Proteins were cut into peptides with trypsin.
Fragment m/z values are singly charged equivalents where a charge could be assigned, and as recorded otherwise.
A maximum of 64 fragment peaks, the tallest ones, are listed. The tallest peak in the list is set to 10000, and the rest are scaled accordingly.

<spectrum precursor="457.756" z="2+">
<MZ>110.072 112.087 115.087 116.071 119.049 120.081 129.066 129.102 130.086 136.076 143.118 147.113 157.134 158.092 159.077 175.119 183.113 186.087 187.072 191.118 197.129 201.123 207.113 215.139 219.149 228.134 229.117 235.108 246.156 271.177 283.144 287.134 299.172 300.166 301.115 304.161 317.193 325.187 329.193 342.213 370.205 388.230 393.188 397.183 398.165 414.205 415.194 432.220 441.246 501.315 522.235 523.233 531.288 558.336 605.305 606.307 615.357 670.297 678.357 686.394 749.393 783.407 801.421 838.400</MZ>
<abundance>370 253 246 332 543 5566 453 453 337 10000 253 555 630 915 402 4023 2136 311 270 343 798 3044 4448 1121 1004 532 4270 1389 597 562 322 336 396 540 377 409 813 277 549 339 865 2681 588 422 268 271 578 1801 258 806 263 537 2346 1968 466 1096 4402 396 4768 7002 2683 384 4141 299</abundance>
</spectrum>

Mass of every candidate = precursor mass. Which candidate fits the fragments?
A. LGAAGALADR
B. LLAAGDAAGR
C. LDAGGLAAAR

C, peptide LDAGGLAAAR.

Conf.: 0.99
Assigned peaks: y1 175.12, y2 246.16, y3 317.19, y4 388.23, y5 501.32, y6 558.34, y7 615.36, y8 686.39, y9 801.42, b2 229.12, y1-NH3 158.09, y3-NH3 300.17, y9-H2O 783.41, a2 201.12, internal AGG 186.09, internal GGL 228.13, internal AGGL 299.17, internal DAGG 301.12, imm(R-NH3) 112.09